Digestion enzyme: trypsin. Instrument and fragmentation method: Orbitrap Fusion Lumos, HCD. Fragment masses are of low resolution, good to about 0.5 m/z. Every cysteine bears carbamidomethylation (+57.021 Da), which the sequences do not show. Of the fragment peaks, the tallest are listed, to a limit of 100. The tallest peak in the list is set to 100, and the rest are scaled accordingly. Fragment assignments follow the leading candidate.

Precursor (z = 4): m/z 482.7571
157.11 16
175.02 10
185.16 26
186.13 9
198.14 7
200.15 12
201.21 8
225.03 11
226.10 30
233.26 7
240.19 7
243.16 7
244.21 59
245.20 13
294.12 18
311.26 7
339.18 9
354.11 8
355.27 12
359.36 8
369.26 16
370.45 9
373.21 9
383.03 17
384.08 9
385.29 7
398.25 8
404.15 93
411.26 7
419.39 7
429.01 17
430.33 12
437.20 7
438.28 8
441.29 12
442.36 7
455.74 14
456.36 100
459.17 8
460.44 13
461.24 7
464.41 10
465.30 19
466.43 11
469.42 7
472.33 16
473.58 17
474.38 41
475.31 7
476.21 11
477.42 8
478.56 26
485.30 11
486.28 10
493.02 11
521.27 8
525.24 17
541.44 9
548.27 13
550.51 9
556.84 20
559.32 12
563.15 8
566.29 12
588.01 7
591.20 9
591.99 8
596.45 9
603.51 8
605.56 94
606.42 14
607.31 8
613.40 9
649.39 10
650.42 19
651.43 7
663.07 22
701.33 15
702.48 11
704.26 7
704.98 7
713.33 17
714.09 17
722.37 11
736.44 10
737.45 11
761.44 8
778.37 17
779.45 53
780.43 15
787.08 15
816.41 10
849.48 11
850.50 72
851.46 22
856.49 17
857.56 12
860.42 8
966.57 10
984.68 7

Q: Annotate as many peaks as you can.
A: 605.56 -> y10 2+, 404.15 -> y10 3+, 244.21 -> y2, 226.10 -> y2-H2O or b2-NH3, 478.56 -> parent-H2O 4+, 663.07 -> y11 2+, 713.33 -> y12 2+, 856.49 -> y7, 472.33 -> y4, 787.08 -> y13 2+, 701.33 -> b6-H2O, 857.56 -> y7 isotope, 493.02 -> y8 2+, 816.41 -> b7, 339.18 -> b3-NH3, 373.21 -> y3, 243.16 -> b2, 984.68 -> y8

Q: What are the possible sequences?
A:
1. QNIFTDPQKPMRVEPK - 99%